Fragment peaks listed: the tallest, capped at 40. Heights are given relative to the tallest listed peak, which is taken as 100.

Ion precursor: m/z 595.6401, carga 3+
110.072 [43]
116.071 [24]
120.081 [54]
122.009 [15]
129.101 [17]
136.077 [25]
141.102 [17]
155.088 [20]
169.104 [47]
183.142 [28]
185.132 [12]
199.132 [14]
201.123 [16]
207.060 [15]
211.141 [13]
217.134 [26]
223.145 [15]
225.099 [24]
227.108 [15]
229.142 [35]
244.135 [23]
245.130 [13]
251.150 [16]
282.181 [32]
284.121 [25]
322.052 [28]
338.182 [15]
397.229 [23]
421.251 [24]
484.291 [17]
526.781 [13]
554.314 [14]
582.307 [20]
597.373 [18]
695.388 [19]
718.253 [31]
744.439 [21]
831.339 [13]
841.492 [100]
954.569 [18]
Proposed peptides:
#1 C[Methylthio]GDLDPAILPFISHLK (unlikely)
#2 C[Methylthio]GDIDPAILPFISHLK (unlikely)
#3 C[Methylthio]GDIDPAILPFISHIK (unlikely)
I/L variants: identical fragment masses.
Observed mass: 1783.898 Da
Matched peaks (best match):
mz,ion
841.49,y7
120.08,immonium F
110.07,immonium H
282.18,internal PAI
718.25,b7
322.05,b3
217.13,internal PF-CO
225.10,internal SH
421.25,y7^2+
744.44,y6
582.31,internal PFISH
695.39,internal PFISHL
954.57,y8
597.37,y5
484.29,y4
129.10,y1-H2O
251.15,internal HL
201.12,internal IS
122.01,a1
338.18,internal ISH
199.13,y3^2+
831.34,b8
245.13,internal PF

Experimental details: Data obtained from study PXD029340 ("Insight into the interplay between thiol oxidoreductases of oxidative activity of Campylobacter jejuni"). Taxonomy: Campylobacter jejuni subsp. jejuni 81116. Recorded for this sample: strain: 81116; genome: CP000814; material: cells; extract: periplasmic proteins (osmotic shock, TCA precipitation); medium: BHI with 5% fetal bovine serum; time: 16-18 h; setting: microaerobic, 37 °C. Proteolysis: trypsin. The mass spectrometer was Q Exactive.